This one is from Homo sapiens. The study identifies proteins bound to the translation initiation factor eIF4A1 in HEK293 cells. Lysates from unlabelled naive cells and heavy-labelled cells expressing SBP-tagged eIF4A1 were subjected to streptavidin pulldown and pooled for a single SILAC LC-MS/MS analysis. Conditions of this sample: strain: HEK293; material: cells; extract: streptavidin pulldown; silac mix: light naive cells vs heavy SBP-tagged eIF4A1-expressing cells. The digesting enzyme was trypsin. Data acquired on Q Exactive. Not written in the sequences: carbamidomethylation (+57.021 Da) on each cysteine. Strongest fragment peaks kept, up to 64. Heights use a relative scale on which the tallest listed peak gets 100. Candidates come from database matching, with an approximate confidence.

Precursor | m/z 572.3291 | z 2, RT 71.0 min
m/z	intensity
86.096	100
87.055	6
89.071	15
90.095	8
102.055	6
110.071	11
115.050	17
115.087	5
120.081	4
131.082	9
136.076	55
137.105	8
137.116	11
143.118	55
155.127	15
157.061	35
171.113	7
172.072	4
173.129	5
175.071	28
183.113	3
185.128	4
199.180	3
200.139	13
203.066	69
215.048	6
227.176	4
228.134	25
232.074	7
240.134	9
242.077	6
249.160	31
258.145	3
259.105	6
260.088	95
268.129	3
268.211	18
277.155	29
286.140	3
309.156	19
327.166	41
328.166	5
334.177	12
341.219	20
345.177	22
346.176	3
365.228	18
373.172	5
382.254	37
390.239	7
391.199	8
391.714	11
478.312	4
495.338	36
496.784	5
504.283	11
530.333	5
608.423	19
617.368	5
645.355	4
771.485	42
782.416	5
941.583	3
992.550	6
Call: SDGIYIINLK(+8.01), probability 0.99
Modified residues: a heavy SILAC label on K10; Molecular formula: C46[13C]6H86N10[15N]2O16; Theoretical neutral mass: 1142.6427 Da; Precursor mass error: +0.9 ppm; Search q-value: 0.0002; Order taken from the database: S1-D2
Annotation:
86.096	100	imm(L/I)
87.055	6	imm(N)
89.071	15	none
90.095	8	none
102.055	6	none
110.071	11	none
115.050	17	none
115.087	5	none
120.081	4	none
131.082	9	none
136.076	55	imm(Y)
137.105	8	none
137.116	11	y1-H2O
143.118	55	int(GI-CO)
155.127	15	y1
157.061	35	none
171.113	7	int(GI)
172.072	4	none
173.129	5	none
175.071	28	a2
183.113	3	none
185.128	4	none
199.180	3	int(II-CO)
200.139	13	int(IN-CO)
203.066	69	b2
215.048	6	none
227.176	4	int(II)
228.134	25	int(IN)
232.074	7	none
240.134	9	none
242.077	6	b3-H2O
249.160	31	int(IY-CO)
258.145	3	none
259.105	6	none
260.088	95	b3
268.129	3	none
268.211	18	y2
277.155	29	int(IY)
286.140	3	int(DGI)
309.156	19	none
327.166	41	none
328.166	5	none
334.177	12	int(GIY)
341.219	20	int(IIN)
345.177	22	a4
346.176	3	none
365.228	18	y3-NH3
373.172	5	b4
382.254	37	y3
390.239	7	int(IYI)
391.199	8	none
391.714	11	none
478.312	4	y4-NH3
495.338	36	y4
496.784	5	none
504.283	11	int(YIIN)
530.333	5	none
608.423	19	y5
617.368	5	none
645.355	4	none
771.485	42	y6
782.416	5	none
941.583	3	y8
992.550	6	none